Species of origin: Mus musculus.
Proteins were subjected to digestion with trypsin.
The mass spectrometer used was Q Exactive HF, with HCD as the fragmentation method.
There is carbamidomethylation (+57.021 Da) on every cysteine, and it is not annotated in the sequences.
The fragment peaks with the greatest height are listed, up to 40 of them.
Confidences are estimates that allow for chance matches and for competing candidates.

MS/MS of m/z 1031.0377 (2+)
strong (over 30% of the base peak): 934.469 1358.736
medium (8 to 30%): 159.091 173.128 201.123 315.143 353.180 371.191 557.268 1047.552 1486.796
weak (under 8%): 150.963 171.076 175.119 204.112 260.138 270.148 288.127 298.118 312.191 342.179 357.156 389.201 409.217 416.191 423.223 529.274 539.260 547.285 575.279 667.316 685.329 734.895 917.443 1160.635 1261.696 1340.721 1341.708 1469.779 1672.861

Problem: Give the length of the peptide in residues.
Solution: Length: 18 residues.

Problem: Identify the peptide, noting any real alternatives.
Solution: SLSTWQPTLLPNNTVFSR
Confidence: secure

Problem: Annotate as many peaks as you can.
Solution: imm(W) (159.091); a2 (173.128); y1 (175.119); b2 (201.123); int PTL (312.191); int WQ (315.143); b4-H2O (371.191); b4 (389.201); y3 (409.217); int TWQ (416.191); a5 (547.285); b5-H2O (557.268); b5 (575.279); b6-H2O (685.329); y13-H2O++ (734.895); y8-NH3 (917.443); y8 (934.469); y9 (1047.552); y10 (1160.635); y12-H2O (1340.721); y12-NH3 (1341.708); y12 (1358.736); y13-NH3 (1469.779); y13 (1486.796); y14 (1672.861)

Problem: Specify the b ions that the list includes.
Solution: b2, b4 and b5.

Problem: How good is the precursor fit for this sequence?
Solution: m/z calculated: 1031.0418. Resulting error: -4.0 ppm.

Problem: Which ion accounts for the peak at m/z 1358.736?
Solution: m/z 1358.736 is assigned as y12, that is, the last 12 residues (PTLLPNNTVFSR), charge 1+.